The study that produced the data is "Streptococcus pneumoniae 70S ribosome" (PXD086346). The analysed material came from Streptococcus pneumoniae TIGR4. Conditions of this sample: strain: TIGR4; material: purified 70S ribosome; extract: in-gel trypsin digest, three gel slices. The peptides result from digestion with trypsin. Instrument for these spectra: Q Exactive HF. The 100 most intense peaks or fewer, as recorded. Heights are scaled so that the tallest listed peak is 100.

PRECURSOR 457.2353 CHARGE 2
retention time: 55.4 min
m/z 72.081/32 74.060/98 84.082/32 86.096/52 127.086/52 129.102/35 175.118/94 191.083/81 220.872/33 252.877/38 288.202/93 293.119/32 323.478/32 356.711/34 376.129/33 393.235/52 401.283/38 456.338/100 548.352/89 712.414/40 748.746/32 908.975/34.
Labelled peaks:
| m/z | ion |
|---|---|
| 175.12 | y1 +R |
| 288.20 | y2 +L |
| 401.28 | y3 +L |
| 548.35 | y4 +F |
| 191.08 | a2 |
| 86.10 | immonium L/I |
Best match: M[Oxidation]AM[Oxidation]FLLR
Estimated confidence: 99%
Molecular formula: C40H68N10O10S2
Monoisotopic mass: 912.4561 Da
Matched intensity: 39%
Cleavages seen: 4 of 6
Protein: Aspartate--ammonia ligase (asnA, Q97NQ0)
Measured neutral mass: 912.456 Da
Order taken from the database: M1-M3